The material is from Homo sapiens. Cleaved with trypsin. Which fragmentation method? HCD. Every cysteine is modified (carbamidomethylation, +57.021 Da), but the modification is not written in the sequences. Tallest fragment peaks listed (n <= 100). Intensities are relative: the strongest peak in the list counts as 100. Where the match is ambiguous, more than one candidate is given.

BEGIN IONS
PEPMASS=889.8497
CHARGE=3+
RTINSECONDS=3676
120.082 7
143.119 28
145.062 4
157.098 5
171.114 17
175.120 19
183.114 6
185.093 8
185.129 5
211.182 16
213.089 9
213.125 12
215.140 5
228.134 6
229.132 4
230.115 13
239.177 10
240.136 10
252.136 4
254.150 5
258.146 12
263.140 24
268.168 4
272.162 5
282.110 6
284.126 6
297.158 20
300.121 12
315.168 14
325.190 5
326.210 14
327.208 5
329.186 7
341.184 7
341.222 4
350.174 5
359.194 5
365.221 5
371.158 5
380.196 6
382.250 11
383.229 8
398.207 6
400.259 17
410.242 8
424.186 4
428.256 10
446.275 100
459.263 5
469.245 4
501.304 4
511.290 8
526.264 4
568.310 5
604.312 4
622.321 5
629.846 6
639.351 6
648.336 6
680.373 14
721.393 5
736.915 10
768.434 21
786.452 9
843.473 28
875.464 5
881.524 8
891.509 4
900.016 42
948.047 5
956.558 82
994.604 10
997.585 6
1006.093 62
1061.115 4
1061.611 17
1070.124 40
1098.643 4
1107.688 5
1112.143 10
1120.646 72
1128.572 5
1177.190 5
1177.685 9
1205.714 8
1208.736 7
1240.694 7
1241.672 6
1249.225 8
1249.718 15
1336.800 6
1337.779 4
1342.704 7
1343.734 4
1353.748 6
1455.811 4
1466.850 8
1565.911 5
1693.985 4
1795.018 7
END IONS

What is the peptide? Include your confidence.
GLSGLTQVLLNVLTLNRNLSDSLAR
Probability correct: 99%
Also possible: none

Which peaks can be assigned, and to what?
143.119 -> a2 | 145.062 -> int. SG | 171.114 -> b2 | 175.120 -> y1 | 185.129 -> int. LA | 215.140 -> int. LT | 228.134 -> int. QV | 229.132 -> y2-NH3 | 230.115 -> int. TQ | 240.136 -> b3-H2O | 254.150 -> int. GLT-H2O | 258.146 -> b3 | 272.162 -> int. GLT | 297.158 -> b4-H2O | 315.168 -> b4 | 329.186 -> int. TQV | 341.222 -> int. QVL | 359.194 -> int. SGLT | 400.259 -> a5 | 410.242 -> b5-H2O | 428.256 -> b5 | 446.275 -> y4 | 511.290 -> b6-H2O | 629.846 -> y11++ | 639.351 -> b7-H2O | 648.336 -> y6 | 680.373 -> y12++ | 736.915 -> y13++ | 786.452 -> y14++ | 843.473 -> y15++ | 875.464 -> y8 | 891.509 -> y16-NH3++ | 900.016 -> y16++ | 948.047 -> y17-NH3++ | 956.558 -> y17++ | 997.585 -> y18-NH3++ | 1006.093 -> y18++ | 1061.115 -> y19-H2O++ | 1061.611 -> y19-NH3++ | 1070.124 -> y19++ | 1112.143 -> y20-NH3++ | 1120.646 -> y20++ | 1177.190 -> y21++ | 1177.685 -> y21++ 13C | 1240.694 -> y11-H2O | 1241.672 -> y11-NH3 | 1249.225 -> y23++ | 1249.718 -> y23++ 13C | 1342.704 -> y12-NH3 | 1455.811 -> y13-NH3

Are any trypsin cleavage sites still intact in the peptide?
It contains 1, located after R17.

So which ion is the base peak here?
That peak, m/z 446.275, is y4: the last 4 residues (SLAR), charge 1+.